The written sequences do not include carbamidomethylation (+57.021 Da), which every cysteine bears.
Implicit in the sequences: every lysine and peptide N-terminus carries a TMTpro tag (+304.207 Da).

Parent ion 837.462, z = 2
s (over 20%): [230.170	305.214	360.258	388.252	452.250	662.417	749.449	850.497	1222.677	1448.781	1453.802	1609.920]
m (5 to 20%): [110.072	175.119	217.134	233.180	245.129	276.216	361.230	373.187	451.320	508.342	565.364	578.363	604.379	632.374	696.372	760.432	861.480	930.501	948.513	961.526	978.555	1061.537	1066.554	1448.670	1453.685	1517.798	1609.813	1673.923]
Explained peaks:
451.320 y1 +K
508.342 y2 +G
565.364 y3 +G
662.417 y4 +P
749.449 y5 +S
850.497 y6 +T
978.555 y7 +Q
1222.677 y9 +PF
452.250 b1 +M[+15.9949]
696.372 b3 +PF
961.526 y7-17
632.374 b3-64
760.432 b4-64
861.480 b5-64
948.513 b6-64
1673.923 p
217.134 int. PF-28
245.129 int. PF
373.187 int. PFQ
305.214 cleaved tag
Rank 1: M[+15.9949]PFQTSPGGK, probability 99%
Monoisotopic mass: 1672.9104 Da; Bond coverage: 8 of 9; Taxon: Homo sapiens

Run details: The sample under study is from Homo sapiens. Enzymatic digestion was performed using trypsin. Acquired on Q Exactive HF-X. Multiply charged fragments may be listed at their singly charged m/z, since the data were charge-deconvoluted.